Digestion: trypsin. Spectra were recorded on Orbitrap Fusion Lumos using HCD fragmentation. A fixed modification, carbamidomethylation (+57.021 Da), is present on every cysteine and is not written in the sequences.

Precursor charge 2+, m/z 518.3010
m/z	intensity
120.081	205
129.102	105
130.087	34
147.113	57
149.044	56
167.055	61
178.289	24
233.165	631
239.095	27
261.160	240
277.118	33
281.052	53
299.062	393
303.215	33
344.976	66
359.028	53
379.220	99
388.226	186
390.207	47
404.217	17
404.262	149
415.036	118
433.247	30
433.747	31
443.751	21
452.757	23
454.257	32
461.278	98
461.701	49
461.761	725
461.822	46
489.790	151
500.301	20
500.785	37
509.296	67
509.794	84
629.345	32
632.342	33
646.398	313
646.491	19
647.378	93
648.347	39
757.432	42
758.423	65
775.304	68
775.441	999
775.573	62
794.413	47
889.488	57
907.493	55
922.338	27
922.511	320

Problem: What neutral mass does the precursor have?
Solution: The neutral mass is 1034.587 Da, from (m/z − 1.00728) × 2.

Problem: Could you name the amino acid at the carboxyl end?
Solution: K (lysine).

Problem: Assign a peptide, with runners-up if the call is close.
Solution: {"LFEK(gg)TRK": "confident, 99%"}

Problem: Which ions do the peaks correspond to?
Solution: 775.441 (y5) | 461.761 (y6^2+) | 233.165 (a2) | 922.511 (y6) | 646.398 (y4) | 261.160 (b2) | 120.081 (F immonium) | 388.226 (y5^2+) | 404.262 (y3) | 129.102 (y1-H2O) | 379.220 (y5-H2O^2+) | 509.794 (prec-NH3^2+) | 509.296 (prec-H2O^2+) | 758.423 (y5-NH3) | 889.488 (b6) | 147.113 (y1) | 390.207 (b3) | 757.432 (y5-H2O) | 130.087 (y1-NH3) | 632.342 (b4) | 277.118 (internal FE) | 303.215 (y2) | 452.757 (y6-H2O^2+)

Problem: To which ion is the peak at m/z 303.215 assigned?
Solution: The identity of the m/z 303.215 peak is y2: the last 2 residues (RK), charge 1+.

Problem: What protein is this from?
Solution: Caveolae-associated protein 4 (Cavin4, A2AMM0), residues 89 to 95.

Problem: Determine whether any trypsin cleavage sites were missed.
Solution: Count: 1. Location: after R6.